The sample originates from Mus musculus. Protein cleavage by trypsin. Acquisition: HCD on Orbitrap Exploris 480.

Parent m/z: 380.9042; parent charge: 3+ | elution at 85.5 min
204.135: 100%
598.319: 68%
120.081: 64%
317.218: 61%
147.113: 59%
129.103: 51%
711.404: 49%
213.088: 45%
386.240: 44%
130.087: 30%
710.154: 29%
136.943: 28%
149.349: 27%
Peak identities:
  204.135 y2
  598.319 b6
  317.218 y3
  147.113 y1
  129.103 y1-H2O
  711.404 b7
  213.088 PD internal
  386.240 b4
  130.087 y1-NH3
Ranking:
1. KSGLPDLILGK (almost certain)
Modified residues: none; Elemental formula: C52H93N13O15; Theoretical neutral mass: 1139.6914 Da; Precursor mass error: -0.6 ppm; Bond coverage: 6 of 10; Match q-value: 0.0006; Protein: Epidermal growth factor receptor substrate 15 (Eps15, P42567); Protein's organism: Mus musculus